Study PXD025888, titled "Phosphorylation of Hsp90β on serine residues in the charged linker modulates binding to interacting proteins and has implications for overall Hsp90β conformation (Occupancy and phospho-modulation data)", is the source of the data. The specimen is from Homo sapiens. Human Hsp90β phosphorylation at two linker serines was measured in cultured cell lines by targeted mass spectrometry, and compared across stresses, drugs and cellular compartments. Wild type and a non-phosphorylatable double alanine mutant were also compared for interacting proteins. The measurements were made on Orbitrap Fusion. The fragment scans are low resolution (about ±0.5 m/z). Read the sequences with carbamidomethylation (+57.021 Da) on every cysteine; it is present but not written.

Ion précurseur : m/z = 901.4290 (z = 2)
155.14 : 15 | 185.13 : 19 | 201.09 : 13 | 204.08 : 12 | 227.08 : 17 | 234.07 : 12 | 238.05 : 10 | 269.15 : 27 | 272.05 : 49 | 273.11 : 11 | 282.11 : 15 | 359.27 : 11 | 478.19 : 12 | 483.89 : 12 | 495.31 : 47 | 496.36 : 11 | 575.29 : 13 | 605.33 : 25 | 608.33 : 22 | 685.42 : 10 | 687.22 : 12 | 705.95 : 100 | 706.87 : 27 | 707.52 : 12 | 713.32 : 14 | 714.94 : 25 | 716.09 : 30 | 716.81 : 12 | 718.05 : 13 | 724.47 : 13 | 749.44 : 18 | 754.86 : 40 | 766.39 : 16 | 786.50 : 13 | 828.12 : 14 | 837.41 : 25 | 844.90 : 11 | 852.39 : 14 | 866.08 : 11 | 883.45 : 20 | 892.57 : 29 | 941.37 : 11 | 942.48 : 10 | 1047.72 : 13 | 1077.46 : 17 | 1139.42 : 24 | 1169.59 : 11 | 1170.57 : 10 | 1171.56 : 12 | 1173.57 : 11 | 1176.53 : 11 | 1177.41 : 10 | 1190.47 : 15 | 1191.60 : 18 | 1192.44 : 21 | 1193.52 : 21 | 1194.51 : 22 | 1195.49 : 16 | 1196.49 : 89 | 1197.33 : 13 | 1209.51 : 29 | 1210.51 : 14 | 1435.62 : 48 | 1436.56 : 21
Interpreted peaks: 155.14 y1, 269.15 y2, 478.19 y4-NH3, 495.31 y4, 496.36 y4+i, 575.29 b5-H2O, 605.33 y10^2, 608.33 y5, 786.50 y13^2, 852.39 y7, 892.57 parent-H2O^2, 1176.53 b10-H2O, 1177.41 b10-H2O+i, 1194.51 b10, 1195.49 b10+i, 1209.51 y10, 1210.51 y10+i, 1435.62 y12, 1436.56 y12+i
Assignment: ETK[+8.0142]PEPMEEDLPENK[+8.0142] (very strong, 99%)
Modified residues: a heavy SILAC label on K3 and a heavy SILAC label on K15 | Chemical formula: C63[13C]12H120N14[15N]4O30S | Precursor error: +0.7 ppm | Share of listed intensity explained: 31% | Backbone bonds with an ion: 8 of 14 | Source protein: Stress-induced-phosphoprotein 1 (STIP1, P31948) | Protein positions: 208-222 | Taxon: Homo sapiens | Order not shown by the fragments: E1-T2, P4-E5, P6-E8, E9-D10, P12-E13